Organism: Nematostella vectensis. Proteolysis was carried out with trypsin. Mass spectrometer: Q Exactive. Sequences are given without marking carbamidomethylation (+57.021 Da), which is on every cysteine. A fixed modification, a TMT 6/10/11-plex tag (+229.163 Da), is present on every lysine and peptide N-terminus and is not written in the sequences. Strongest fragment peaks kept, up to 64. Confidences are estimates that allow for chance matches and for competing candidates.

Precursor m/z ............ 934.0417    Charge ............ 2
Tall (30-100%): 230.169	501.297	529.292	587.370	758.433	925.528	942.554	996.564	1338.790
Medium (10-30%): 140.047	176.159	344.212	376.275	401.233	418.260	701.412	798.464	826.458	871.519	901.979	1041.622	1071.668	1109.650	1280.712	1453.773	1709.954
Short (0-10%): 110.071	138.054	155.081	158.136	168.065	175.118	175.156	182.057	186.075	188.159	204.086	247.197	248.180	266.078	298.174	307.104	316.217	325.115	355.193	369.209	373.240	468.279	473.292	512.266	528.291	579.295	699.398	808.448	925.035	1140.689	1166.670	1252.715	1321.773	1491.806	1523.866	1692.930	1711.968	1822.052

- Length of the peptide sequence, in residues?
  It contains 14 residues.

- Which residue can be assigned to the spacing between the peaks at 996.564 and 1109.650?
  The residue matching the gap of 113.086 is leucine or isoleucine (L/I), residue mass 113.084.

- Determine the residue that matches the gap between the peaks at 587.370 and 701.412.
  The gap equals 114.042 and corresponds to asparagine (N), which has a residue mass of 114.043.

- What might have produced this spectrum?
  NGQPTVVAIGNPNK
Confidence in the match: 99%

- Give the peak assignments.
  whole tag at 230.17; b(3) at 529.29; y(3) at 587.37; b(7) at 925.53; y(5) at 758.43; a(3) at 501.30; y(11) at 1338.79; b(8) at 996.56; y(7) at 942.55; y(1) at 376.28; b(6) at 826.46; b(2) at 401.23; b(1) at 344.21; y(6) at 871.52; y(8) at 1041.62; b(9) at 1109.65; b(11) at 1280.71; y(4) at 701.41; a(6) at 798.46; precursor-H2O++ at 925.04; b(10) at 1166.67; y(9) at 1140.69; y(11)-NH3 at 1321.77; a(1) at 316.22; b(6)-H2O at 808.45; int PTVVA at 468.28; int PTV at 298.17; b(13) at 1491.81; y(2)-NH3 at 473.29; y(13) at 1523.87; a(11) at 1252.72; b(3)-NH3 at 512.27; a(2) at 373.24

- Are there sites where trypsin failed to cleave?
  No site was missed.